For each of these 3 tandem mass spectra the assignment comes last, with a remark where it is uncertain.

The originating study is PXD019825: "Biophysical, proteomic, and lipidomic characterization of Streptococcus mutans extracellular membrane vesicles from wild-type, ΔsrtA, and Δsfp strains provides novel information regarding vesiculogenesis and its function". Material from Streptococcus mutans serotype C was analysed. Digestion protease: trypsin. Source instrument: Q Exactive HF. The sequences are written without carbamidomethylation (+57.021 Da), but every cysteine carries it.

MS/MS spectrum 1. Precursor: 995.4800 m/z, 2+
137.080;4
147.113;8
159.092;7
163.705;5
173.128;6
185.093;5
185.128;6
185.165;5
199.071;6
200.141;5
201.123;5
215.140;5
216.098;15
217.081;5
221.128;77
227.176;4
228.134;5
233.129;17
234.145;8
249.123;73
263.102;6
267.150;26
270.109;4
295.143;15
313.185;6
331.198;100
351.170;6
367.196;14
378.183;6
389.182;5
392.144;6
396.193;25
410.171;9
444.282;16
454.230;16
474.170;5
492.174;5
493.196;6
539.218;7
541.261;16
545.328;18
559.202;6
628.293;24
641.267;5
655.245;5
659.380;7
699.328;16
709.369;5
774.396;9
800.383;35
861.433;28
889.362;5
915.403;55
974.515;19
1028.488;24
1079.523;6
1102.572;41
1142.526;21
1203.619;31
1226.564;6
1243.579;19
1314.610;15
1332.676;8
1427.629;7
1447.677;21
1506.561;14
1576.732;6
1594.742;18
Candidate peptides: {"TFFFDETGALSN(+0.98)NTLPSK": 0.75, "TFFFDETGALSNN(+0.98)TLPSK": 0.20}
Assignments (first sequence): 147.113 -> y1, 234.145 -> y2, 331.198 -> y3, 444.282 -> y4, 545.328 -> y5, 659.380 -> y6, 774.396 -> y7, 861.433 -> y8, 974.515 -> y9, 1102.572 -> y11, 1203.619 -> y12, 1332.676 -> y13, 1447.677 -> y14, 1594.742 -> y15, 249.123 -> b2, 396.193 -> b3, 313.185 -> y3-18, 1576.732 -> y15-18, 378.183 -> b3-18, 1427.629 -> b13-18, 221.128 -> a2, 173.128 -> int. LS-28, 185.093 -> int. PS, 185.128 -> int. AL, 201.123 -> int. LS, 215.140 -> int. TL, 216.098 -> int. NT, 263.102 -> int. FD, 267.150 -> int. FF-28, 295.143 -> int. FF, 392.144 -> int. FDE, 410.171 -> int. FFD, 493.196 -> int. FDET

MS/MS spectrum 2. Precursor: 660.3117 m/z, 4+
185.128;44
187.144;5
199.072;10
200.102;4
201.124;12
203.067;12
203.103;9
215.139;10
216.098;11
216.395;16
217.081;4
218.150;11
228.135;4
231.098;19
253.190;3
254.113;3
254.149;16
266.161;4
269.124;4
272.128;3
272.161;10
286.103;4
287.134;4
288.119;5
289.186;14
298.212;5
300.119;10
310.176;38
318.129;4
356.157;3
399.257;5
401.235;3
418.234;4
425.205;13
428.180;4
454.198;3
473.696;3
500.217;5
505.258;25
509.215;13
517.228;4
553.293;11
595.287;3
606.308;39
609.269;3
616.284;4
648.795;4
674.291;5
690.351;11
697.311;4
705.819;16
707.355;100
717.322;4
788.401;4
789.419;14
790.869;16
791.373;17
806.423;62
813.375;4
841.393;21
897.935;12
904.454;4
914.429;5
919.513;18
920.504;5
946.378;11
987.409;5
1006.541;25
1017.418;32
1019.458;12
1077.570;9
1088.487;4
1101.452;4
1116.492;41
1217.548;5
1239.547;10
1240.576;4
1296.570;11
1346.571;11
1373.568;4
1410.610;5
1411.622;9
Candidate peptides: {"DSTDDRQQAVTESQASLVTTSEAAK": 0.99}
Assignments: 218.150 -> y2, 289.186 -> y3, 418.234 -> y4, 505.258 -> y5, 606.308 -> y6, 707.355 -> y7, 806.423 -> y8, 919.513 -> y9, 1006.541 -> y10, 1077.570 -> y11, 203.067 -> b2, 946.378 -> b8, 473.696 -> b8(2+), 1017.418 -> b9, 509.215 -> b9(2+), 1116.492 -> b10, 1217.548 -> b11, 609.269 -> b11(2+), 1346.571 -> b12, 717.322 -> b13(2+), 201.124 -> y2-17, 272.161 -> y3-17, 788.401 -> y8-18, 286.103 -> b3-18, 500.217 -> b9-18(2+), 1088.487 -> a10, 199.072 -> int. TD-18, 200.102 -> int. QA, 203.103 -> int. TT, 216.098 -> int. SQ, 217.081 -> int. TD, 231.098 -> int. TE, 269.124 -> int. SQA-18, 287.134 -> int. SQA, 288.119 -> int. SEA, 300.119 -> int. TES-18, 318.129 -> int. TES

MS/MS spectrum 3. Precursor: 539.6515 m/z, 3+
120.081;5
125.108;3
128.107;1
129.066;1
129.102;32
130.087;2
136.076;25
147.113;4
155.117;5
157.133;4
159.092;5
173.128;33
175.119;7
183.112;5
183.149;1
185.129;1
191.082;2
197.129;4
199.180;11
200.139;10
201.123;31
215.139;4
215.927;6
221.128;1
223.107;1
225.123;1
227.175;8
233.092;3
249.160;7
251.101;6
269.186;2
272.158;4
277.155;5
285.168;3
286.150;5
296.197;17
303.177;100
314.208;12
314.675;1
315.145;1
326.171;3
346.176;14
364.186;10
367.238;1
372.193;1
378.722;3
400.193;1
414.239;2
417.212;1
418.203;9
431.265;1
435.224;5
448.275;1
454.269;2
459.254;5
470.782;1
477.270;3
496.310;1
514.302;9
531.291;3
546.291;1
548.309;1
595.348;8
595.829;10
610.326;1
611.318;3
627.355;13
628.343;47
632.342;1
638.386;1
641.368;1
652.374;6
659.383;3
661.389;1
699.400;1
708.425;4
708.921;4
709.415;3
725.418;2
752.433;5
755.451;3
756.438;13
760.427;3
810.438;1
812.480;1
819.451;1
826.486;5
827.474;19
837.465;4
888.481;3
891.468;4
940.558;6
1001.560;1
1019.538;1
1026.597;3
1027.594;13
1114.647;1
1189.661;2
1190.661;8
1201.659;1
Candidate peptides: {"LSLLYSLAKPLN(+0.98)QR": 0.99}
Assignments: 175.119 -> y1, 303.177 -> y2, 418.203 -> y3, 531.291 -> y4, 628.343 -> y5, 314.675 -> y5(2+), 756.438 -> y6, 378.722 -> y6(2+), 827.474 -> y7, 414.239 -> y7(2+), 940.558 -> y8, 470.782 -> y8(2+), 1027.594 -> y9, 514.302 -> y9(2+), 1190.661 -> y10, 595.829 -> y10(2+), 652.374 -> y11(2+), 708.921 -> y12(2+), 752.433 -> y13(2+), 201.123 -> b2, 314.208 -> b3, 285.168 -> y2-18, 286.150 -> y2-17, 400.193 -> y3-18, 611.318 -> y5-17, 810.438 -> y7-17, 183.112 -> b2-18, 296.197 -> b3-18, 659.383 -> b6-18, 173.128 -> a2, 157.133 -> int. LA-28, 185.129 -> int. LA, 199.180 -> int. LL-28, 200.139 -> int. AK, 223.107 -> int. YS-28, 227.175 -> int. LL, 233.092 -> int. YS-18, 249.160 -> int. LY-28, 251.101 -> int. YS, 272.158 -> int. SLA, 277.155 -> int. LY, 326.171 -> int. PLN(+0.98), 346.176 -> int. LYS-18, 364.186 -> int. LYS, 435.224 -> int. YSLA, 454.269 -> int. KPLN(+0.98), 477.270 -> int. SLLY, 136.076 -> Imm-Y